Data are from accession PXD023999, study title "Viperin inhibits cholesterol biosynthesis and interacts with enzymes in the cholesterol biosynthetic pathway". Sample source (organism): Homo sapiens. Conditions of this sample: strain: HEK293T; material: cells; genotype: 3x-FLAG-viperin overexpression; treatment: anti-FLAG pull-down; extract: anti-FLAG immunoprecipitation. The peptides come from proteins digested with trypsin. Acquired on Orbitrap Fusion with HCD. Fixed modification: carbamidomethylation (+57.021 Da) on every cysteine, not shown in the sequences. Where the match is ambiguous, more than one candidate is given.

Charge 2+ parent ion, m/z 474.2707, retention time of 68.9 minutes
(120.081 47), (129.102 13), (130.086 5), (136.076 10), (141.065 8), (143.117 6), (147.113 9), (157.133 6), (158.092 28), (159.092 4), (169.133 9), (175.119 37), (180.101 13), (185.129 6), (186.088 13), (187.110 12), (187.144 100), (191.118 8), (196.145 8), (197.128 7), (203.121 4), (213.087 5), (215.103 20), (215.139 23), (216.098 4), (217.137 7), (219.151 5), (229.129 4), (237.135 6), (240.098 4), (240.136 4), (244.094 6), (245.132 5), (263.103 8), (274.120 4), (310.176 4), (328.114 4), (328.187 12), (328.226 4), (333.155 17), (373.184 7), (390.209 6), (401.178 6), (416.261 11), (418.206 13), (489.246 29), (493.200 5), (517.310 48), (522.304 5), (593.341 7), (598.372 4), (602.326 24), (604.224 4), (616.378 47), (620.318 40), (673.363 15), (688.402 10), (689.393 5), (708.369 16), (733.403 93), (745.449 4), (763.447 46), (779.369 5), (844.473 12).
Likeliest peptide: TILMVTNR
Confidence: 0.90
Modified residues: none | Precursor error: -0.1 ppm | Intensity explained: 36% | Backbone bonds with an ion: 4 of 7 | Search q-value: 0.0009 | Protein: Intermembrane lipid transfer protein VPS13C (VPS13C, Q709C8) | Location: 3644-3651 | Species: Homo sapiens | Order not shown by the fragments: T1-I2, M4-V5, T6-N7
Explained peaks: y1-NH3 158.09, y1 175.12, a2 187.14, b2-H2O 197.13, b2 215.14, b3 328.23, y3-NH3 373.18, y3 390.21, y5 620.32, y6 733.40
Another precursor seems to contribute: NAFVTGIAR, 2+, precursor 474.77. Ions: b2 186.09, b3 333.16, y4 416.26, y5 517.31, y6 616.38, y7 763.45